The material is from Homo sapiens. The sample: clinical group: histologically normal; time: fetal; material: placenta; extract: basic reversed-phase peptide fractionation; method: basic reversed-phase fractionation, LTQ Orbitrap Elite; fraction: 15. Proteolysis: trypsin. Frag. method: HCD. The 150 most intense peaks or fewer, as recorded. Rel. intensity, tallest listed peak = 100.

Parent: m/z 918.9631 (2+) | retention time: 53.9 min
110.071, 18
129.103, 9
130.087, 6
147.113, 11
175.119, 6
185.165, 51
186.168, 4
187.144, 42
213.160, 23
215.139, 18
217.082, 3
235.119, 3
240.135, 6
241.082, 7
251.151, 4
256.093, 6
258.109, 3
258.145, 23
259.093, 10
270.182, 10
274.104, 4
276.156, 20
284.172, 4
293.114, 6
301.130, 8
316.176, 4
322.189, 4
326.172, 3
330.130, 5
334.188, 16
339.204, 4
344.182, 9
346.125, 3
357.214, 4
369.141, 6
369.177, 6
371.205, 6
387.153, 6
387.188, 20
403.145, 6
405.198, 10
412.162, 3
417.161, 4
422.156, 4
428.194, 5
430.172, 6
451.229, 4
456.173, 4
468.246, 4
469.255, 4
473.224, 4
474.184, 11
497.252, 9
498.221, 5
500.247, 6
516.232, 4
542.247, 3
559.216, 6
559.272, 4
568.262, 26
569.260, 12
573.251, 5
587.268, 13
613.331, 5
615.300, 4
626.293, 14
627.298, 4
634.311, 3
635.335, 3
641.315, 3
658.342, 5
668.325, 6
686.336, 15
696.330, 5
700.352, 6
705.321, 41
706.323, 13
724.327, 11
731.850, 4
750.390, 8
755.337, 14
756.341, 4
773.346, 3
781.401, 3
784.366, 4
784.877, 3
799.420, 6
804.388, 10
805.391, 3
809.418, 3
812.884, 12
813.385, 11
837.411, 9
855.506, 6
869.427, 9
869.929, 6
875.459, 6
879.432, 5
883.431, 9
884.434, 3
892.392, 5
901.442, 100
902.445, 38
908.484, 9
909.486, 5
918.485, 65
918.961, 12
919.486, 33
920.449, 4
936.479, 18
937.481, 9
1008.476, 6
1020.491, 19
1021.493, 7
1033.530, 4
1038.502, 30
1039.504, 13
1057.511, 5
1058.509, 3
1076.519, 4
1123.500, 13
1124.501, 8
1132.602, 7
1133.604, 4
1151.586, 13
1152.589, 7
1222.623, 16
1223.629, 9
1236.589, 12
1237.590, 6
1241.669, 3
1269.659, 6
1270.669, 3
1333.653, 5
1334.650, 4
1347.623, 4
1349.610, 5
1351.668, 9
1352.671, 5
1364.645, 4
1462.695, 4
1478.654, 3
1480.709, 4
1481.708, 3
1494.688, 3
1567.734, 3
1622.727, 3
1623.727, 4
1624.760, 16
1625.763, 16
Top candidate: VLGSQ[Deamidated]EALHPVHYEEK [secure, 99%]
Elemental formula: C82H125N21O27; Precursor error: +3.4 ppm; Explained intensity: 68%; Bonds covered: 15 of 15; From protein: Amine oxidase [flavin-containing] A (MAOA, P21397); Position in protein: 380-395; Precursor neutral mass: 1835.912 Da; Stretches of unproven order: none
Fragment assignments: 147.113 -> y1, 276.156 -> y2, 405.198 -> y3, 568.262 -> y4, 705.321 -> y5, 804.388 -> y6, 901.442 -> y7, 1038.502 -> y8, 1151.586 -> y9, 1222.623 -> y10, 1351.668 -> y11, 1480.709 -> y12, 1567.734 -> y13, 784.366 -> y13^2, 1624.760 -> y14, 812.884 -> y14^2, 869.427 -> y15^2, 213.160 -> b2, 270.182 -> b3, 357.214 -> b4, 615.300 -> b6, 686.336 -> b7, 799.420 -> b8, 936.479 -> b9, 1033.530 -> b10, 1132.602 -> b11, 1269.659 -> b12, 635.335 -> b12^2, 129.103 -> y1-18, 130.087 -> y1-17, 258.145 -> y2-18, 387.188 -> y3-18, 883.431 -> y7-18, 1020.491 -> y8-18, 1333.653 -> y11-18, 1462.695 -> y12-18, 731.850 -> y12-18^2, 339.204 -> b4-18, 468.246 -> b5-18, 668.325 -> b7-18, 185.165 -> a2, 658.342 -> a7, 908.484 -> a9, 1241.669 -> a12, 918.961 -> parent^2, 217.082 -> internal-SQ[Deamidated], 235.119 -> internal-HP, 241.082 -> internal-Q[Deamidated]E-18, 251.151 -> internal-LH, 256.093 -> internal-GSQ[Deamidated]-18, 259.093 -> internal-Q[Deamidated]E, 274.104 -> internal-GSQ[Deamidated], 293.114 -> internal-YE, 301.130 -> internal-HY, 322.189 -> internal-ALH, 330.130 -> internal-Q[Deamidated]EA, 334.188 -> internal-HPV, 346.125 -> internal-SQ[Deamidated]E, 403.145 -> internal-GSQ[Deamidated]E, 412.162 -> internal-HYE-18, 417.161 -> internal-SQ[Deamidated]EA, 422.156 -> internal-YEE, 430.172 -> internal-HYE, 451.229 -> internal-EALH, 497.252 -> internal-PVHY, 559.216 -> internal-HYEE, 626.293 -> internal-PVHYE, 755.337 -> internal-PVHYEE, 110.071 -> imm. H, 186.168 -> a2 iso1, 569.260 -> y4 iso1, 627.298 -> internal-PVHYE iso1, 706.323 -> y5 iso1, 756.341 -> internal-PVHYEE iso1, 805.391 -> y6 iso1, 813.385 -> y14^2 iso1, 869.929 -> y15^2 iso1, 884.434 -> y7-18 iso1, 902.445 -> y7 iso1, 909.486 -> a9 iso1, 937.481 -> b9 iso1, 1021.493 -> y8-18 iso1, 1039.504 -> y8 iso1, 1133.604 -> b11 iso1, 1152.589 -> y9 iso1, 1223.629 -> y10 iso1, 1270.669 -> b12 iso1, 1334.650 -> y11-18 iso1, 1352.671 -> y11 iso1, 1481.708 -> y12 iso1, 1625.763 -> y14 iso1
Another precursor seems to contribute: TIEEQLDEEHLESHK, 2+, precursor 918.93. Ions: 215.139 -> b2, 284.172 -> y2, 344.182 -> b3, 371.205 -> y3, 473.224 -> b4, 500.247 -> y4, 613.331 -> y5, 750.390 -> y6, 879.432 -> y7, 1008.476 -> y8, 1123.500 -> y9, 1236.589 -> y10, 1364.645 -> y11, 1622.727 -> y13